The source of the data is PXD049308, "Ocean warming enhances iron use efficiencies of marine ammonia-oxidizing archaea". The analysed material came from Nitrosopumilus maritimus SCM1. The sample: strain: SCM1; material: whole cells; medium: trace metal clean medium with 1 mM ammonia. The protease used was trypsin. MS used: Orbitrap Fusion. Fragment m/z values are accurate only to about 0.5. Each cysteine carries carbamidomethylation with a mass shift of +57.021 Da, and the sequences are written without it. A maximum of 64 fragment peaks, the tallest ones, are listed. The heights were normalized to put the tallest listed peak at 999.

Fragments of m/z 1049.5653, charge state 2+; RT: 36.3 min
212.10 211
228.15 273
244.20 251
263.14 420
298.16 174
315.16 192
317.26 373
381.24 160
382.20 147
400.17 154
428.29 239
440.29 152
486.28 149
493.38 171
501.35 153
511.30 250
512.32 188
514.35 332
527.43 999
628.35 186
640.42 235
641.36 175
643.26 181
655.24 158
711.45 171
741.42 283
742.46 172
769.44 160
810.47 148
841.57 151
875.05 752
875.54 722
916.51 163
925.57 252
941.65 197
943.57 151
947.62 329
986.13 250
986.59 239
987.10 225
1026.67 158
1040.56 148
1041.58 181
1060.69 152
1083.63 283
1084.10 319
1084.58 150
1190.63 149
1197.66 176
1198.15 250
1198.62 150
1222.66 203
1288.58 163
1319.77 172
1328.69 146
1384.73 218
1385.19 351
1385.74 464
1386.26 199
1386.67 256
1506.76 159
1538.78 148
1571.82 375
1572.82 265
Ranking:
1. FTTPNSTSSDIHGIIPILGK | 0.90
Precursor error: +2.6 ppm; Backbone bonds with an ion: 9 of 19; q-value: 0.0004; Protein match: D-alanine--D-alanine ligase (Nmar_1008, A9A3H2); Position in protein: 557-576; Measured neutral mass: 2097.116 Da
Assignments:
212.10 211 unknown
228.15 273 unknown
244.20 251 unknown
263.14 420 unknown
298.16 174 unknown
315.16 192 unknown
317.26 373 y3
381.24 160 unknown
382.20 147 unknown
400.17 154 unknown
428.29 239 unknown
440.29 152 unknown
486.28 149 unknown
493.38 171 unknown
501.35 153 unknown
511.30 250 unknown
512.32 188 unknown
514.35 332 unknown
527.43 999 y5
628.35 186 unknown
640.42 235 y6
641.36 175 unknown
643.26 181 unknown
655.24 158 unknown
711.45 171 unknown
741.42 283 unknown
742.46 172 unknown
769.44 160 y15++
810.47 148 y8
841.57 151 unknown
875.05 752 y17++
875.54 722 unknown
916.51 163 unknown
925.57 252 y18++
941.65 197 unknown
943.57 151 unknown
947.62 329 y9
986.13 250 unknown
986.59 239 unknown
987.10 225 unknown
1026.67 158 unknown
1040.56 148 prec-H2O++
1041.58 181 unknown
1060.69 152 y10
1083.63 283 unknown
1084.10 319 unknown
1084.58 150 unknown
1190.63 149 unknown
1197.66 176 unknown
1198.15 250 unknown
1198.62 150 unknown
1222.66 203 unknown
1288.58 163 b12
1319.77 172 unknown
1328.69 146 b13-NH3
1384.73 218 unknown
1385.19 351 unknown
1385.74 464 unknown
1386.26 199 unknown
1386.67 256 unknown
1506.76 159 unknown
1538.78 148 unknown
1571.82 375 b15
1572.82 265 b15 iso1